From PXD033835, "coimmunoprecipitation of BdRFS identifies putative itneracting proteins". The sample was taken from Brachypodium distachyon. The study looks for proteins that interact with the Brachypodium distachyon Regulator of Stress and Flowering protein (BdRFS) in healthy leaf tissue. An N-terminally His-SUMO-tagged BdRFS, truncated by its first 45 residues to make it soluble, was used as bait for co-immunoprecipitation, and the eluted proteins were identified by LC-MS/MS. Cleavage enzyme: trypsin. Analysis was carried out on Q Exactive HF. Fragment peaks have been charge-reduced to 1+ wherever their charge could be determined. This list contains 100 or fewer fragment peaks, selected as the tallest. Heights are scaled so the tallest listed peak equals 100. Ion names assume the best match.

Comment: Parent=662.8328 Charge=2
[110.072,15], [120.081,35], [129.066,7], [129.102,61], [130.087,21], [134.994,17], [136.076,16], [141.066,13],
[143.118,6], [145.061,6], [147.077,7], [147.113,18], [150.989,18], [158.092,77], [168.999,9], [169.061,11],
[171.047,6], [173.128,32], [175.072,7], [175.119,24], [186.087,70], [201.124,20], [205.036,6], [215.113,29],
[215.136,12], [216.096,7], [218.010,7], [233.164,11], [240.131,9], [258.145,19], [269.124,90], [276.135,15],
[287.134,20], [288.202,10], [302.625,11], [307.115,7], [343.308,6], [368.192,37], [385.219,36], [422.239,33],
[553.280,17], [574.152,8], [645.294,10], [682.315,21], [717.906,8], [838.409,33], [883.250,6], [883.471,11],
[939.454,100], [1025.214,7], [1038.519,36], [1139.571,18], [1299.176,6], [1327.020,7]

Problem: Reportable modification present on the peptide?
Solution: No reportable modification.

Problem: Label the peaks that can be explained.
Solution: 939.454 -> y8; 269.124 -> b3-H2O; 158.092 -> a2; 186.087 -> b2; 129.102 -> y1-H2O; 368.192 -> b4-H2O; 1038.519 -> y9; 120.081 -> Imm-F; 838.409 -> y7; 422.239 -> y3; 173.128 -> internal-TV-CO; 682.315 -> y5; 130.087 -> y1-NH3; 287.134 -> b3; 201.124 -> internal-TV; 258.145 -> y2-NH3; 1139.571 -> y10; 147.113 -> y1; 553.280 -> y4; 276.135 -> internal-FQ; 169.061 -> b2-NH3

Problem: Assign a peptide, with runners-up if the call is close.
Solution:
* NATVTGVEMFQK - secure